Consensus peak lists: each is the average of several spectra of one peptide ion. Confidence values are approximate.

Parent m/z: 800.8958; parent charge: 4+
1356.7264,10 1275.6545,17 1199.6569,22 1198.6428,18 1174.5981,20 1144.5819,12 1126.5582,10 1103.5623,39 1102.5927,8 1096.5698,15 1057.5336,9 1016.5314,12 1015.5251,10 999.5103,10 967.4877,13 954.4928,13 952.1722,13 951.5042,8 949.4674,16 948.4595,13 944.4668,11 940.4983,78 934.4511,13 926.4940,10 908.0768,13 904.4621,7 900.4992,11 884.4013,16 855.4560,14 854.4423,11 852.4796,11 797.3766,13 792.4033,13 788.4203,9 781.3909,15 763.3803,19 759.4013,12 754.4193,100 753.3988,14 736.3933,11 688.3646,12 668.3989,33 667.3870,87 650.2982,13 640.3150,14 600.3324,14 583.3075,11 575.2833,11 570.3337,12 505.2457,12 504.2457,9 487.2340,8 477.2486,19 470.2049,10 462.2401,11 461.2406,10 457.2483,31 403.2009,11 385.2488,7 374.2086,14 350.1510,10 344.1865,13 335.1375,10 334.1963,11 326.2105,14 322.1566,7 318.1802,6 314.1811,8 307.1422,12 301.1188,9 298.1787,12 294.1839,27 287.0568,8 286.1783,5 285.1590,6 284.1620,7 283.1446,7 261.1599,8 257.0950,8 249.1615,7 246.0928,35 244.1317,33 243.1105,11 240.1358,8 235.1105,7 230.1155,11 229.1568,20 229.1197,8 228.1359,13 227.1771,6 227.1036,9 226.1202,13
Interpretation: GLGGGYYLWN(+0.98)DATDKLSITAYWSPLYFK
Confidence in the match: 0.99
Calculated mass: 3199.5543 Da | Source protein: MltA-interacting protein (mipA, P0A908) | Residues: 63-90 | Taxon: Escherichia coli
Identified fragments:
228.1359  b3
235.1105  internal-AY
244.1317  internal-DK
285.1590  b4
286.1783  internal-ITA
294.1839  y2
298.1787  internal-SPL
322.1566  internal-YW-CO
334.1963  y5^2
335.1375  internal-GGGY
350.1510  internal-YW
374.2086  internal-PLY
457.2483  y3
461.2406  internal-SPLY
462.2401  y7-NH3^2
477.2486  a6
487.2340  b6-H2O
505.2457  b6
570.3337  y4
650.2982  b7-H2O
667.3870  y5
668.3989  y5 M+1
753.3988  a8
754.4193  y6
763.3803  b8-H2O
781.3909  b8
940.4983  y7
949.4674  b9-H2O
967.4877  b9
1103.5623  y8
1174.5981  y9
1275.6545  y10

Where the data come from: The sample originates from Escherichia coli. Fragmented by HCD.